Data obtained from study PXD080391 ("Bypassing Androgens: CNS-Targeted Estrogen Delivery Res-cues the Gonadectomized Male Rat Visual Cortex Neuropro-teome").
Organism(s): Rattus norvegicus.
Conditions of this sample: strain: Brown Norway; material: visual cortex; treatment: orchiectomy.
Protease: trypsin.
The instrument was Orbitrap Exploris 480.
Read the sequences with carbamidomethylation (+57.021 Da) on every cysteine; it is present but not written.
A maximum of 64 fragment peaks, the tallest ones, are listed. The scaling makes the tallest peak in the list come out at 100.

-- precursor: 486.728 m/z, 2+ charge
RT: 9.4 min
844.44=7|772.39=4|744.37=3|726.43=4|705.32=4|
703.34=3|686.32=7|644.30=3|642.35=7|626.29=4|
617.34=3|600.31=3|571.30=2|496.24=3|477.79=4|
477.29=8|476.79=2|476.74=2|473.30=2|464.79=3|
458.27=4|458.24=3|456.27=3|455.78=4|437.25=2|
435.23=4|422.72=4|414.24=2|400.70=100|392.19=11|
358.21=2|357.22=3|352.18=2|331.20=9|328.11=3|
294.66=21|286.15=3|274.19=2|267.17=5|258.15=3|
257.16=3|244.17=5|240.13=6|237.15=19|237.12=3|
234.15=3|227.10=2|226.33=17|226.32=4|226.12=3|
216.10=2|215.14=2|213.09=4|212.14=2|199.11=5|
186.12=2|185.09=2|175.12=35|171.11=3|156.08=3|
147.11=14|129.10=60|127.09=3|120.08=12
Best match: GDPDDAARR
Match probability: 98%
Other candidates: none in contention
PTMs: none | Formula: C37H61N15O16 | Matched intensity: 45% | Bonds covered: 5 of 8 | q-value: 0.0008 | Taxon: Rattus norvegicus
Peak labels:
- y1, 175.12
- int. DP-CO, 185.09
- int. DP, 213.09
- y4 2+, 237.15
- y5-NH3 2+, 286.15
- y5 2+, 294.66
- int. DPD, 328.11
- y6 2+, 352.18
- y7-NH3 2+, 392.19
- y7 2+, 400.70
- y4-NH3, 456.27
- y4, 473.30
- y5-NH3, 571.30
- int. PDDAAR, 626.29
- y6-NH3, 686.32
- y6, 703.34